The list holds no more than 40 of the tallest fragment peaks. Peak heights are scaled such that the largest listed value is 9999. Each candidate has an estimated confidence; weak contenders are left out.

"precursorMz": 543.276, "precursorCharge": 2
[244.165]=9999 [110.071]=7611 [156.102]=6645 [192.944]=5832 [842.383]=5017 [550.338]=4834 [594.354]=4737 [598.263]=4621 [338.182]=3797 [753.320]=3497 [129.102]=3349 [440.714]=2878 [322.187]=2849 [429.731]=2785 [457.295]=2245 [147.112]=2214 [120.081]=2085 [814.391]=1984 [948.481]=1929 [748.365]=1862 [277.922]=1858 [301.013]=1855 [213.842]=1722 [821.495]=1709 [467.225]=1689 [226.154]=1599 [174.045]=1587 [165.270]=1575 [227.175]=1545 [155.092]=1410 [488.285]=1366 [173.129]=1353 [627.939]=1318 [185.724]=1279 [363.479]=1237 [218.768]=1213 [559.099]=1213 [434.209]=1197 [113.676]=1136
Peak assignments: y1 147.112 | y2 244.165 | y4 488.285 | y6 748.365 | y7 948.481 | b2 338.182 | b3 467.225 | b4 598.263 | b6 842.383 | y1-H2O 129.102 | y2-H2O 226.154 | a6 814.391 | H immonium 110.071 | F immonium 120.081
Leading candidate: HK[Lactyl]EMPFPK
Match probability: 90%
Modifications: lactylation on K2 | Calculated monoisotopic mass: 1084.5376 Da | Matched intensity: 45% | Cleavages seen: 6 of 7 | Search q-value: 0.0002

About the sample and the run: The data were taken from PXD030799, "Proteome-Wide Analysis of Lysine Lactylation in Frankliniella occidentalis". Species: Frankliniella sp. BIOUG14947-G11. The sample: material: whole insect; extract: anti-lactyllysine immunoaffinity enrichment. Digested with trypsin. Instrument used: Q Exactive HF. Fragmentation used: HCD.